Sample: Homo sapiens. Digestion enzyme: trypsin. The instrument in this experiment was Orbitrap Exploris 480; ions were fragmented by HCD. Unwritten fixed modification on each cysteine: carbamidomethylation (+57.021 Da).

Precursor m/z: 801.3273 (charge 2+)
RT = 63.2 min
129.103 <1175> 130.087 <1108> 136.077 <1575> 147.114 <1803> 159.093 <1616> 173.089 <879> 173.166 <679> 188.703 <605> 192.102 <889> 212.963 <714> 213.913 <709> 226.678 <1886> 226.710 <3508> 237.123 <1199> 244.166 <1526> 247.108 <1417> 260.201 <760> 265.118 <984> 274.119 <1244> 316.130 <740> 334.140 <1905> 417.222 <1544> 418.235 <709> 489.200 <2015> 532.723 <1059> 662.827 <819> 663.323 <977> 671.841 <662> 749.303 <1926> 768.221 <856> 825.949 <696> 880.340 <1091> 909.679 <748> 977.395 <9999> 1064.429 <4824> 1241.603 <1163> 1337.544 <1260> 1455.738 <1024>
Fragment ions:
- 417.222: y4
- 749.303: y7 +GCD
- 880.340: y8 +M
- 977.395: y9 +P
- 489.200: y9^2
- 1064.429: y10 +S
- 532.723: y10^2
- 1337.544: y12 +SW
- 265.118: b2 +YT
- 247.108: b2-18
- 334.140: b3-18
- 237.123: a2
- 274.119: internal SW
- 136.077: imm. Y
- 159.093: imm. W
Peptide: YTSWSPMGCDANGR - 0.90
Modified residues: only the fixed ones
Molecular formula: C66H96N20O23S2
Error: +0.1 ppm
Backbone bonds with an ion: 6 of 13
Taxon: Homo sapiens
Residues the ladder does not order: Y1-T2, S3-W4, G8-D10, A11-R14